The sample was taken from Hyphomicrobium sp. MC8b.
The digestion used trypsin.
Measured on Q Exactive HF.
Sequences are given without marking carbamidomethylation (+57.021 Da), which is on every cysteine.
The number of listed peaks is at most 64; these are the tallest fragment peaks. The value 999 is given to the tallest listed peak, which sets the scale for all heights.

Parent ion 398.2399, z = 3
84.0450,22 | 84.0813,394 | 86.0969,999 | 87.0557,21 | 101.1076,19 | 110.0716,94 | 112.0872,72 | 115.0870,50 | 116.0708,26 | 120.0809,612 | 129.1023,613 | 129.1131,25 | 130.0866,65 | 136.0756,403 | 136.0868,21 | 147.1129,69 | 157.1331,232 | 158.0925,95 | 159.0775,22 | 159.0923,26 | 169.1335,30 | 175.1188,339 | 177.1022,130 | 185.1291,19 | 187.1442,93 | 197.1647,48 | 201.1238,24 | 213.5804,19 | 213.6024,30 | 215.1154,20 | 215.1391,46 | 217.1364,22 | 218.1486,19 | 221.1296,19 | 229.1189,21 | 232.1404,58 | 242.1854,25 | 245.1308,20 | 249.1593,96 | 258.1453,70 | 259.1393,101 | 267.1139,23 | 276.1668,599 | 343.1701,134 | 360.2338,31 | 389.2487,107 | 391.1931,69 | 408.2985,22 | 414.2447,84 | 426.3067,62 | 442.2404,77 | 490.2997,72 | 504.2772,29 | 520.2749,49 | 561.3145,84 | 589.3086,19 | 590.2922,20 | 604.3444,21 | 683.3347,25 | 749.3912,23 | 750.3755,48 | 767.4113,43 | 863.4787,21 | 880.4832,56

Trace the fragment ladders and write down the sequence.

The precursor sits at m/z 398.2399 with charge 3+, so the neutral mass is 1191.698 Da.

y ladder from the C-terminus, baseline water + proton = 19.018:
y1 175.1188: +156.1010 = R
y2 276.1668: +101.0480 = T
y3 389.2487: +113.0819 = L/I
y4 490.2997: +101.0510 = T
y5 604.3444: +114.0447 = N
y6 767.4113: +163.0669 = Y
y7 880.4832: +113.0719 = L/I
Going from the last y ion to the whole peptide (MH+): 312.22 = tentatively R + R

Start at 1.007 (a proton) and follow the b series from the N-terminus:
b2 185.1291: +184.1218 = tentatively A + L/I, order unknown
b4 426.3067: +241.1776 = tentatively K + L/I, order unknown

The complement of y 880.4832 lies 128.10 from b 185.1291: K

Partial sequence: <184.1218>KLYNTLTR. Mass does not tell L from I, so L stands for either.

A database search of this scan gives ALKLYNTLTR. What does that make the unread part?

Gap 184.1218 -> AL (184.121)
Its calculated mass is 1191.698 Da, and the precursor gives 1191.698.

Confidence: near certain, 99%
Peaks accounted for: 84.0813 = Imm-K-NH3, 86.0969 = Imm-L/I, 87.0557 = Imm-N, 101.1076 = Imm-K, 112.0872 = Imm-R-NH3, 129.1131 = Imm-R, 136.0756 = Imm-Y, 157.1331 = a(2), 158.0925 = y(1)-NH3, 175.1188 = y(1), 185.1291 = b(2), 187.1442 = int. TL-CO, 215.1391 = int. TL, 242.1854 = int. LK, 259.1393 = y(2)-NH3, 276.1668 = y(2), 389.2487 = y(3), 408.2985 = b(4)-H2O, 426.3067 = b(4), 490.2997 = y(4), 604.3444 = y(5), 749.3912 = y(6)-H2O, 750.3755 = y(6)-NH3, 767.4113 = y(6), 863.4787 = y(7)-NH3, 880.4832 = y(7)